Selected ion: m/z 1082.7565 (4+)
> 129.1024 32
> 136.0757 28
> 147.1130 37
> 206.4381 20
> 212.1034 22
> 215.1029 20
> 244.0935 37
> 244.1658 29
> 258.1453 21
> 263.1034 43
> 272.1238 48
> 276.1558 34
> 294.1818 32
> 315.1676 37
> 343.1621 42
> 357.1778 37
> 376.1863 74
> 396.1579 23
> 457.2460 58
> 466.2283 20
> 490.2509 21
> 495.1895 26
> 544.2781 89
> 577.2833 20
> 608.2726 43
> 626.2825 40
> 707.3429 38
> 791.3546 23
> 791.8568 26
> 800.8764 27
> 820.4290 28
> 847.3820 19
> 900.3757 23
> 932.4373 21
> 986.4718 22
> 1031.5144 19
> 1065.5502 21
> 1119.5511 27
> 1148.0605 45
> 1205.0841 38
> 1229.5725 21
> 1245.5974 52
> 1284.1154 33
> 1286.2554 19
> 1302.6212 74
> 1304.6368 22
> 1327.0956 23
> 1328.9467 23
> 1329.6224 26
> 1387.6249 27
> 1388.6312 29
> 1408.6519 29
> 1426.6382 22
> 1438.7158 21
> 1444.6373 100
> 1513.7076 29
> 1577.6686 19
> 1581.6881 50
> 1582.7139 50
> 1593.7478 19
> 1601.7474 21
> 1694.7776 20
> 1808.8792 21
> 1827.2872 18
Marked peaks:
* 147.1130 = y1+ +K
* 276.1558 = y2+ +E
* 490.2509 = y4+ +DV
* 577.2833 = y5+ +S
* 900.3757 = y7+ +C(+57.02)Y
* 1387.6249 = y11+
* 1444.6373 = y12+ +G
* 1581.6881 = y13+ +H
* 791.3546 = y13++
* 1694.7776 = y14+ +I
* 1119.5511 = y19++
* 1148.0605 = y20++ +G
* 1205.0841 = y21++ +N
* 1284.1154 = y23++ +SA
* 215.1029 = b2+ +VD
* 272.1238 = b3+ +G
* 343.1621 = b4+ +A
* 129.1024 = y1-H2O+
* 258.1453 = y2-H2O+
* 1426.6382 = y12-H2O+
* 315.1676 = a4+
* 212.1034 = internal GPG
* 244.0935 = internal DGA
* 357.1778 = internal DGAL
* 136.0757 = Y immonium
* 791.8568 = y13++ isotope
* 1388.6312 = y11+ isotope
Candidate peptides:
#1 VDGALC(+57.02)MEK(+42.01)SLGPNSC(+57.02)SANGPGLYLIHGPNLYC(+57.02)YSDVEK [90%]
Elemental formula: C186H287N49O62S4; Precursor error: +6.3 ppm; Explained intensity: 43%; Backbone bonds with an ion: 16 of 38; Protein: Hemopexin (HPX, P02790); Position in protein: 403-441; Species: Homo sapiens

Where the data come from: The sample was taken from Homo sapiens. Experimental condition: clinical group: histologically normal; time: adult; material: ovary; extract: SDS-PAGE gel protein fractionation; method: gel fractionation, LTQ Orbitrap Elite; fraction: 12. The proteins underwent trypsin digestion. MS/MS fragmentation: HCD.